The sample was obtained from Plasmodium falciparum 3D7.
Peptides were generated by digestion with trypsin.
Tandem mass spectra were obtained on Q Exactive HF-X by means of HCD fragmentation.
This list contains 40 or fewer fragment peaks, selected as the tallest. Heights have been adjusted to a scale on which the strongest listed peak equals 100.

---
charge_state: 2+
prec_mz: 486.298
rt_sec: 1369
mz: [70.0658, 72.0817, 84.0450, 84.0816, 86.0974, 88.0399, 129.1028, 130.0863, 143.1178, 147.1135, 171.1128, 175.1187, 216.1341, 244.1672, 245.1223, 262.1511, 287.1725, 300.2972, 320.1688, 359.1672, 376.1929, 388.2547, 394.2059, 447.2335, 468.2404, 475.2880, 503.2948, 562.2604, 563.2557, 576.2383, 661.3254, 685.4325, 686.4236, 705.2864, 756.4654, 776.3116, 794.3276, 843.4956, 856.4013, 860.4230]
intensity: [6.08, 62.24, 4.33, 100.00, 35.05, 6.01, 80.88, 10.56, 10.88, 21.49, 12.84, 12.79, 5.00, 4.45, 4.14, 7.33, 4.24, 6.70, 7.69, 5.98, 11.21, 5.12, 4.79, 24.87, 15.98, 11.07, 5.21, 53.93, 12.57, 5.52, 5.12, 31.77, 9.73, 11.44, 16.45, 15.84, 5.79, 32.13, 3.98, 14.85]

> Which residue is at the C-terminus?
Lysine (K)

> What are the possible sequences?
KSAPISAGIK (high, 99%)

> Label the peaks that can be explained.
y(1) (147.1135); y(4) (388.2547); y(5) (475.2880); y(7) (685.4325); y(8) (756.4654); y(9) (843.4956); b(2) (216.1341); b(3) (287.1725); y(1)-H2O (129.1028); y(1)-NH3 (130.0863); imm(P) (70.0658); imm(K-NH3) (84.0816); imm(L/I) (86.0974)

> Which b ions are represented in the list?
b2 and b3.

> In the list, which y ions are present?
y1, y4, y5, y7, y8 and y9.

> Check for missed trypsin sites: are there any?
The missed-cleavage count is 1, with no cut after K1.